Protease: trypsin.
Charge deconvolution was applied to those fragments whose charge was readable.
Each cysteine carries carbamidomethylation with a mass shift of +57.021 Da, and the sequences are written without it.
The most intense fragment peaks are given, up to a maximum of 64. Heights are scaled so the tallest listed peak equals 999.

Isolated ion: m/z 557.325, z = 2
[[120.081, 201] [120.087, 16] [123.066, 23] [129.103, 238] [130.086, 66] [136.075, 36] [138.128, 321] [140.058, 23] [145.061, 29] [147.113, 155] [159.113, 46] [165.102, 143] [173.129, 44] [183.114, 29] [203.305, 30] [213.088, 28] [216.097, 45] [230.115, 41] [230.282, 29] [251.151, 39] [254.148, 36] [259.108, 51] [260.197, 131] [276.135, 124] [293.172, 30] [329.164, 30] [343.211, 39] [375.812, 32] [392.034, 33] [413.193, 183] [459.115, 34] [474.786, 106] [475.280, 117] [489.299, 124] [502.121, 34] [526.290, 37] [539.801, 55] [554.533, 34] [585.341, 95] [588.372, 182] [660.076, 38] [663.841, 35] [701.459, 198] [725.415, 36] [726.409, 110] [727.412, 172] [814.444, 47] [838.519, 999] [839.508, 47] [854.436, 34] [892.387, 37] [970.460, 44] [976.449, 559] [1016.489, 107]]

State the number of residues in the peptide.
It has 9 residues.

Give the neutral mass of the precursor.
1112.635 Da, the result of (m/z minus 1.00728) times 2.

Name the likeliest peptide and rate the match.
- FQHLVTQLK, firm

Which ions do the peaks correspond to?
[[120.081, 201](imm(F)) [120.087, 16](n/a) [123.066, 23](n/a) [129.103, 238](y1-H2O) [130.086, 66](y1-NH3) [136.075, 36](n/a) [138.128, 321](n/a) [140.058, 23](n/a) [145.061, 29](n/a) [147.113, 155](y1) [159.113, 46](n/a) [165.102, 143](n/a) [173.129, 44](n/a) [183.114, 29](n/a) [203.305, 30](n/a) [213.088, 28](n/a) [216.097, 45](n/a) [230.115, 41](int. TQ) [230.282, 29](n/a) [251.151, 39](int. HL) [254.148, 36](n/a) [259.108, 51](b2-NH3) [260.197, 131](y2) [276.135, 124](b2) [293.172, 30](n/a) [329.164, 30](n/a) [343.211, 39](n/a) [375.812, 32](n/a) [392.034, 33](n/a) [413.193, 183](b3) [459.115, 34](n/a) [474.786, 106](y8-H2O++) [475.280, 117](y8-NH3++) [489.299, 124](y4) [502.121, 34](n/a) [526.290, 37](n/a) [539.801, 55](n/a) [554.533, 34](n/a) [585.341, 95](n/a) [588.372, 182](y5) [660.076, 38](n/a) [663.841, 35](n/a) [701.459, 198](y6) [725.415, 36](n/a) [726.409, 110](n/a) [727.412, 172](n/a) [814.444, 47](n/a) [838.519, 999](y7) [839.508, 47](n/a) [854.436, 34](b7) [892.387, 37](n/a) [970.460, 44](n/a) [976.449, 559](n/a) [1016.489, 107](n/a)]

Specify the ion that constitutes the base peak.
Peak at m/z 838.519, assigned y7: the last 7 residues (HLVTQLK), charge 1+.

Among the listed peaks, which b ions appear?
b2, b3 and b7.

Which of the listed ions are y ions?
y1, y2, y4, y5, y6 and y7.